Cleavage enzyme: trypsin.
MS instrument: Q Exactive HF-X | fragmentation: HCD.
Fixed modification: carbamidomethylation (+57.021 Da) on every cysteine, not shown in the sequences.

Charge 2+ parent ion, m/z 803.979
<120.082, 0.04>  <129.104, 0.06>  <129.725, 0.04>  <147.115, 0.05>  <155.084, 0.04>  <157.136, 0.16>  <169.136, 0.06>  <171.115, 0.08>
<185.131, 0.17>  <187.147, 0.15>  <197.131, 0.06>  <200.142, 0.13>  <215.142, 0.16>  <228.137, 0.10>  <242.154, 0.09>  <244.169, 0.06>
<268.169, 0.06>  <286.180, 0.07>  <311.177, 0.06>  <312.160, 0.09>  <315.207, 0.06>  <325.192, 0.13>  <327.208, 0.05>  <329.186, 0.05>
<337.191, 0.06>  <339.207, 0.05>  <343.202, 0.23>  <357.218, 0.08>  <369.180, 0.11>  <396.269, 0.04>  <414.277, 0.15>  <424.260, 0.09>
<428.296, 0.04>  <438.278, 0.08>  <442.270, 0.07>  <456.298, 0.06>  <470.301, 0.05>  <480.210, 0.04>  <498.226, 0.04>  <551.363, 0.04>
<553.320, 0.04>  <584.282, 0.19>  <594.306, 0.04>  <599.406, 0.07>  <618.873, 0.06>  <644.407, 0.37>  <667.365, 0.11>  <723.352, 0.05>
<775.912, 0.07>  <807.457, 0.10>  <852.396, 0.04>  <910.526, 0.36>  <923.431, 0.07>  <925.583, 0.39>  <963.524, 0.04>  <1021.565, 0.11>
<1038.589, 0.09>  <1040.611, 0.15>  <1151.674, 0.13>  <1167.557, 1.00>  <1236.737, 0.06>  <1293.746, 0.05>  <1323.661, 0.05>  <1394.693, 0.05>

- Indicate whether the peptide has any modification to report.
  The answer is no.

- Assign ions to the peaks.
  147.115: y1, 244.169: y2, 315.207: y3, 553.320: y5, 910.526: y8, 1038.589: y9, 1151.674: y10, 171.115: b2, 242.154: b3, 343.202: b4, 129.104: y1-H2O, 1021.565: y9-NH3, 325.192: b4-H2O, 438.278: b5-H2O, 551.363: b6-H2O, 339.207: internal LQP, 357.218: internal AATL, 667.365: internal PFLTHA, 120.082: Imm-F

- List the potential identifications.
  - VAATLLQPFLTHAPK - 99%
Another precursor seems to contribute: TLAGVPFAEEFGNTR (2+, m/z 804.92): 215.142: b2, 286.180: b3, 442.270: b5, 594.306: y5, 723.352: y6, 852.396: y7, 923.431: y8, 1167.557: y10, 1394.693: y13